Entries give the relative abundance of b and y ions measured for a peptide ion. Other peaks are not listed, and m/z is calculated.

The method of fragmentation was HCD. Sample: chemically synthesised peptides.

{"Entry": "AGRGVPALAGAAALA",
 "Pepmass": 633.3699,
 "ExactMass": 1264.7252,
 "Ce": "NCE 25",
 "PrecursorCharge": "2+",
 "data": [[203.139, 9, "y2"], [274.176, 3, "y3"], [285.167, 1, "b3"], [345.213, 1, "y4"], [361.719, 1, "b8^2"], [397.238, 3, "b9^2"], [425.748, 18, "b10^2"], [441.257, 6, "b5"], [461.267, 58, "b11^2"], [473.272, 1, "y6"], [496.785, 100, "b12^2"], [532.304, 63, "b13^2"], [538.310, 1, "b6"], [544.309, 1, "y7"], [588.846, 8, "b14^2"], [597.851, 1, "y14^2"], [609.347, 1, "b7"], [722.431, 3, "b8"], [793.468, 4, "b9"], [825.483, 2, "y10"], [850.489, 2, "b10"], [921.526, 4, "b11"], [992.564, 5, "b12"], [1063.601, 15, "b13"]]}

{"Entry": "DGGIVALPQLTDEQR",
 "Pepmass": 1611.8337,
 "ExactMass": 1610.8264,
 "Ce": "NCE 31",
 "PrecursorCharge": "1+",
 "data": [[175.119, 12, "y1"], [303.178, 39, "y2"], [343.161, 5, "b4"], [432.220, 64, "y3"], [442.230, 3, "b5"], [513.267, 9, "b6"], [547.247, 6, "y4"], [626.351, 4, "b7"], [648.295, 5, "y5"], [761.379, 3, "y6"], [851.462, 2, "b9"], [986.490, 15, "y8"], [1099.574, 6, "y9"], [1170.611, 4, "y10"], [1439.785, 3, "y13"], [1496.807, 100, "y14"]]}

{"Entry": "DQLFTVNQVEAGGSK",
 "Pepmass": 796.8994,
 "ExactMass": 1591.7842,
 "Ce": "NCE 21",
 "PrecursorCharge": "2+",
 "data": [[147.113, 17, "y1"], [234.145, 4, "y2"], [244.093, 100, "b2"], [291.166, 6, "y3"], [348.188, 19, "y4"], [357.177, 98, "b3"], [419.225, 21, "y5"], [504.245, 39, "b4"], [548.267, 22, "y6"], [605.293, 18, "b5"], [618.815, 9, "y12^2"], [647.336, 17, "y7"], [675.357, 28, "y13^2"], [704.361, 19, "b6"], [775.394, 45, "y8"], [889.437, 92, "y9"], [946.463, 12, "b8"], [988.506, 35, "y10"], [1045.531, 11, "b9"], [1089.553, 83, "y11"], [1236.622, 59, "y12"], [1349.706, 14, "y13"]]}

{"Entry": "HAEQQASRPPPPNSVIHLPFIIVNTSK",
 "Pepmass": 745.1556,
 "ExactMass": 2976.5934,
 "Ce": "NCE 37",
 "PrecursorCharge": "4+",
 "data": [[147.113, 26, "y1"], [209.103, 71, "b2"], [225.121, 3, "y4^2"], [234.145, 17, "y2"], [303.483, 7, "b8^3"], [335.193, 15, "y3"], [338.146, 16, "b3"], [368.184, 9, "b10^3"], [400.535, 7, "b11^3"], [449.235, 34, "y4"], [454.720, 24, "b8^2"], [466.204, 7, "b4"], [499.911, 13, "b14^3"], [503.247, 17, "b9^2"], [509.800, 6, "y9^2"], [548.304, 34, "y5"], [551.773, 14, "b10^2"], [594.263, 10, "b5"], [600.299, 16, "b11^2"], [616.315, 29, "b17^3"], [654.010, 9, "b18^3"], [661.388, 26, "y6"], [665.300, 9, "b6"], [705.847, 27, "b13^2"], [735.383, 23, "b20^3"], [749.363, 100, "b14^2"], [773.078, 5, "b21^3"], [774.472, 20, "y7"], [798.898, 99, "b15^2"], [855.440, 72, "b16^2"], [908.433, 32, "b8"], [921.540, 13, "y8"], [923.969, 13, "b17^2"], [947.519, 6, "y26^3"], [980.511, 10, "b18^2"], [1018.593, 76, "y9"], [1102.539, 4, "b10"], [1268.736, 5, "y11"], [1372.735, 5, "b25^2"], [1596.788, 6, "b15"]]}

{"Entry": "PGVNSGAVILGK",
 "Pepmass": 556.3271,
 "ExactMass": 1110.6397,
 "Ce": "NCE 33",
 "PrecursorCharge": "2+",
 "data": [[147.113, 25, "y1"], [155.081, 100, "b2"], [204.134, 82, "y2"], [254.150, 41, "b3"], [317.218, 61, "y3"], [368.193, 26, "b4"], [430.302, 29, "y4"], [455.225, 9, "b5"], [512.246, 3, "b6"], [529.371, 9, "y5"], [583.283, 21, "b7"], [600.408, 6, "y6"], [657.429, 29, "y7"], [682.352, 43, "b8"], [744.461, 31, "y8"], [795.436, 29, "b9"], [858.504, 55, "y9"], [908.520, 6, "b10"], [957.573, 15, "y10"], [965.541, 2, "b11"], [1014.594, 37, "y11"]]}

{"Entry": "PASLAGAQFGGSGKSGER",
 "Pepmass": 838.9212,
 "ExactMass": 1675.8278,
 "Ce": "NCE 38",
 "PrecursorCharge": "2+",
 "data": [[169.097, 43, "b2"], [175.119, 26, "y1"], [256.129, 100, "b3"], [369.213, 15, "b4"], [440.250, 5, "b5"], [448.215, 7, "y4"], [633.331, 7, "y6"], [720.363, 7, "y7"], [777.385, 15, "y8"], [834.406, 64, "y9"], [981.475, 68, "y10"], [1109.533, 26, "y11"], [1180.571, 30, "y12"], [1237.592, 92, "y13"], [1308.629, 62, "y14"], [1421.713, 5, "y15"], [1508.745, 8, "y16"]]}

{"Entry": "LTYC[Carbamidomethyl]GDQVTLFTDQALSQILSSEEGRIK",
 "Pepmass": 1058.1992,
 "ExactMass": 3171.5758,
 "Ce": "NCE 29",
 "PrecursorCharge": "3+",
 "data": [[147.113, 2, "y1"], [215.139, 22, "b2"], [260.197, 2, "y2"], [378.202, 4, "b3"], [453.238, 3, "y8^2"], [473.319, 10, "y4"], [509.780, 3, "y9^2"], [538.233, 9, "b4"], [566.322, 3, "y10^2"], [602.362, 7, "y5"], [630.351, 2, "y11^2"], [673.867, 10, "y12^2"], [710.281, 10, "b6"], [730.409, 6, "y13^2"], [731.405, 6, "y6"], [765.928, 6, "y14^2"], [818.437, 12, "y7"], [829.957, 9, "y15^2"], [838.340, 6, "b7"], [887.471, 10, "y16^2"], [905.469, 34, "y8"], [937.408, 12, "b8"], [937.995, 27, "y17^2"], [1011.529, 48, "y18^2"], [1018.553, 32, "y9"], [1038.456, 5, "b9"], [1068.071, 29, "y19^2"], [1118.595, 100, "y20^2"], [1131.637, 14, "y10"], [1151.540, 2, "b10"], [1168.129, 39, "y21^2"], [1232.158, 22, "y22^2"], [1259.695, 9, "y11"], [1289.672, 15, "y23^2"], [1298.609, 3, "b11"], [1318.182, 56, "y24^2"], [1346.727, 18, "y12"], [1398.198, 36, "y25^2"], [1459.812, 10, "y13"], [1479.729, 13, "y26^2"], [1658.907, 4, "y15"], [1773.934, 3, "y16"], [1874.982, 4, "y17"]]}

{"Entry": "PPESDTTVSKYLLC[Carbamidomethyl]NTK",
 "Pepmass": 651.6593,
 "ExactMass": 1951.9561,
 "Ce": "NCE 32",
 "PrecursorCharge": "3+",
 "data": [[147.113, 24, "y1"], [195.113, 5, "b2"], [248.160, 13, "y2"], [324.155, 13, "b3"], [362.203, 18, "y3"], [411.187, 6, "b4"], [456.236, 2, "y7^2"], [520.284, 13, "y8^2"], [522.234, 46, "y4"], [526.214, 25, "b5"], [563.800, 14, "y9^2"], [603.288, 23, "b11^2"], [627.262, 15, "b6"], [635.318, 70, "y5"], [659.830, 11, "b12^2"], [663.858, 3, "y11^2"], [714.382, 7, "y12^2"], [716.372, 3, "b13^2"], [728.310, 34, "b7"], [748.402, 71, "y6"], [771.895, 3, "y13^2"], [796.387, 5, "b14^2"], [815.411, 26, "y14^2"], [827.378, 37, "b8"], [853.409, 3, "b15^2"], [879.933, 19, "y15^2"], [911.466, 100, "y7"], [914.410, 25, "b9"], [928.459, 68, "y16^2"], [1039.560, 16, "y8"], [1042.505, 14, "b10"], [1126.593, 30, "y9"], [1225.661, 6, "y10"], [1326.709, 4, "y11"], [1427.756, 2, "y12"]]}

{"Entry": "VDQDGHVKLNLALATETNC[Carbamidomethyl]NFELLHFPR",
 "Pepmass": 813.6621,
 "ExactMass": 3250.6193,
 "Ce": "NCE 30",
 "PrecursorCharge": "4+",
 "data": [[175.119, 36, "y1"], [215.103, 24, "b2"], [272.172, 93, "y2"], [278.653, 13, "y4^2"], [343.161, 9, "b3"], [391.737, 6, "y6^2"], [419.240, 89, "y3"], [456.259, 6, "y7^2"], [458.188, 11, "b4"], [529.793, 9, "y8^2"], [553.783, 7, "b10^2"], [556.299, 100, "y4"], [610.325, 30, "b11^2"], [645.844, 38, "b12^2"], [652.269, 32, "b6"], [666.830, 18, "y10^2"], [669.383, 59, "y5"], [702.386, 26, "b13^2"], [723.851, 23, "y11^2"], [737.904, 16, "b14^2"], [751.337, 29, "b7"], [774.375, 34, "y12^2"], [782.467, 52, "y6"], [788.428, 9, "b15^2"], [838.896, 16, "y13^2"], [852.949, 9, "b16^2"], [879.432, 17, "b8"], [889.420, 44, "y14^2"], [899.450, 5, "b24^3"], [911.510, 67, "y7"], [924.939, 45, "y15^2"], [960.495, 9, "b18^2"], [970.496, 7, "y25^3"], [981.481, 32, "y16^2"], [992.516, 17, "b9"], [1016.999, 16, "y17^2"], [1026.510, 9, "b27^3"], [1058.578, 30, "y8"], [1106.559, 15, "b10"], [1130.563, 5, "y19^2"], [1172.621, 30, "y9"], [1219.643, 12, "b11"], [1290.680, 11, "b12"], [1332.652, 20, "y10"], [1403.764, 7, "b13"], [1446.695, 16, "y11"], [1547.742, 11, "y12"]]}

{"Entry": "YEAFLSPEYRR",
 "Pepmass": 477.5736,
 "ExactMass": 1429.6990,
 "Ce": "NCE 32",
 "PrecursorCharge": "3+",
 "data": [[175.119, 15, "y1"], [247.645, 3, "y3^2"], [293.113, 17, "b2"], [360.693, 9, "y5^2"], [364.150, 3, "b3"], [404.209, 13, "y6^2"], [460.751, 15, "y7^2"], [494.283, 3, "y3"], [534.285, 21, "y8^2"], [569.804, 100, "y9^2"], [623.326, 1, "y4"], [634.325, 24, "y10^2"], [720.379, 5, "y5"], [807.411, 4, "y6"], [920.495, 2, "y7"]]}

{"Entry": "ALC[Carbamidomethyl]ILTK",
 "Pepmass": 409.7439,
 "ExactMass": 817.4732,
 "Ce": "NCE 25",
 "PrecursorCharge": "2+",
 "data": [[147.113, 4, "y1"], [185.128, 20, "b2"], [248.160, 10, "y2"], [317.683, 8, "y5^2"], [345.159, 6, "b3"], [361.245, 10, "y3"], [374.225, 11, "y6^2"], [458.243, 2, "b4"], [474.329, 13, "y4"], [571.327, 1, "b5"], [634.359, 100, "y5"], [672.375, 1, "b6"], [747.443, 8, "y6"]]}

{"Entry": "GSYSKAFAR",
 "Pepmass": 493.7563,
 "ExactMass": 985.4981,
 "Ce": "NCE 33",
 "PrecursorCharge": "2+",
 "data": [[145.061, 8, "b2"], [175.119, 17, "y1"], [246.156, 5, "y2"], [296.682, 7, "y5^2"], [308.124, 4, "b3"], [340.198, 15, "y6^2"], [393.224, 22, "y3"], [395.156, 4, "b4"], [421.730, 28, "y7^2"], [464.262, 85, "y4"], [465.246, 24, "y8^2"], [592.357, 48, "y5"], [594.288, 3, "b6"], [679.389, 100, "y6"], [842.452, 20, "y7"]]}

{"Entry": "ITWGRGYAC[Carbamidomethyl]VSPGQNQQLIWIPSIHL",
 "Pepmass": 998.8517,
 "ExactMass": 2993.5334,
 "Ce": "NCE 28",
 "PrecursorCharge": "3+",
 "data": [[215.139, 5, "b2"], [269.161, 39, "y2"], [382.245, 4, "y3"], [453.235, 3, "b8^2"], [469.277, 3, "y4"], [566.330, 100, "y5"], [614.341, 3, "b5"], [679.414, 21, "y6"], [824.388, 3, "b15^2"], [834.426, 8, "b7"], [865.493, 20, "y7"], [872.481, 11, "y15^2"], [888.418, 4, "b16^2"], [905.463, 9, "b8"], [915.997, 4, "y16^2"], [952.447, 8, "b17^2"], [978.577, 13, "y8"], [1008.989, 4, "b18^2"], [1065.531, 13, "b19^2"], [1091.661, 5, "y9"], [1158.571, 4, "b20^2"], [1164.562, 14, "b10"], [1219.720, 4, "y10"], [1251.594, 35, "b11"], [1533.727, 3, "b14"]]}

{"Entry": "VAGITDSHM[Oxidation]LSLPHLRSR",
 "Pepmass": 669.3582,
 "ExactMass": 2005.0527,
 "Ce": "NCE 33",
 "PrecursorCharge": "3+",
 "data": [[171.113, 73, "b2"], [175.119, 61, "y1"], [228.134, 100, "b3"], [262.151, 6, "y2"], [341.218, 10, "b4"], [383.228, 20, "y6^2"], [439.770, 8, "y7^2"], [539.828, 19, "y9^2"], [557.293, 5, "b6"], [613.345, 21, "y10^2"], [621.313, 7, "b12^2"], [681.875, 11, "y11^2"], [725.391, 41, "y12^2"], [765.448, 15, "y6"], [782.904, 21, "y13^2"], [833.428, 70, "y14^2"], [889.970, 8, "y15^2"], [918.481, 32, "y16^2"], [953.999, 15, "y17^2"]]}